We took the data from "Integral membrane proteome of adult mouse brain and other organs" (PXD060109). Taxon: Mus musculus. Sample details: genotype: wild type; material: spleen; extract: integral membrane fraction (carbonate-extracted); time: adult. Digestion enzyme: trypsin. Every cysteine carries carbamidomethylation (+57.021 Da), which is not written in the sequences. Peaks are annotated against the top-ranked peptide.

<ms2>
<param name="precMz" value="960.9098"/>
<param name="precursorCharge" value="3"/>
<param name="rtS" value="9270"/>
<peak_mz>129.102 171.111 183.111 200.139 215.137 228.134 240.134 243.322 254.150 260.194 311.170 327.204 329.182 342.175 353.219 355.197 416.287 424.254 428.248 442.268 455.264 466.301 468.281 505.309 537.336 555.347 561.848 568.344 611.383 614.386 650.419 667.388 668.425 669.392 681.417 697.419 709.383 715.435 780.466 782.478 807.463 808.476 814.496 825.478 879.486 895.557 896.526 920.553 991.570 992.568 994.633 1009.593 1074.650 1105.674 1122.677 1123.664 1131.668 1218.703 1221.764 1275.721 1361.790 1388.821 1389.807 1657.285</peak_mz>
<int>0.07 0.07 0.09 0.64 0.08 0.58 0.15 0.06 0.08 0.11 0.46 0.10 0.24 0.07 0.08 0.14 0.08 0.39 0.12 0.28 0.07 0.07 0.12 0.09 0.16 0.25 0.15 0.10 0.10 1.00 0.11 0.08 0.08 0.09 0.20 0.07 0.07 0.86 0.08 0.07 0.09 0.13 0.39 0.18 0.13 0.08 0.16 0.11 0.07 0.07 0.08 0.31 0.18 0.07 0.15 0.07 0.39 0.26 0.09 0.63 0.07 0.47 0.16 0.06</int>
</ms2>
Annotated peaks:
ion	m/z
y2	260.194
y4	416.287
y6	614.386
y7	715.435
y8	814.496
y10	1074.650
y11	1131.668
y12	1218.703
y13	1275.721
y14	1388.821
b2	228.134
b3	329.182
b4	442.268
b5	555.347
b6	669.392
b8	825.478
b9	896.526
b10	1009.593
b11	1122.677
b12	1221.764
y1-18	129.102
y7-18	697.419
b3-18	311.170
b4-18	424.254
b5-18	537.336
b7-17	709.383
b8-18	807.463
b9-17	879.486
b10-17	992.568
b11-17	1105.674
b14-18	1361.790
a2	200.139
int(VA)	171.111
int(IT)	215.137
int(NGVA)	342.175
int(PTGV)	355.197
int(PTGVL)	468.281
Possible identities:
- NITLLNGVAIIVGTIIGSGIFVTPTGVLK (firm)
Modifications: none
Formula: C134H230N32O37
Theoretical neutral mass: 2879.7100 Da
Bond coverage: 20 of 28
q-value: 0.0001
Source protein: Large neutral amino acids transporter small subunit 1 (Slc7a5, Q9Z127)
Organism: Mus musculus
Precursor neutral mass: 2879.708 Da
Residues whose order the peaks leave open: N1-I2, G7-V8, G13-I15, I20-F21, P24-T25, G26-V27, L28-K29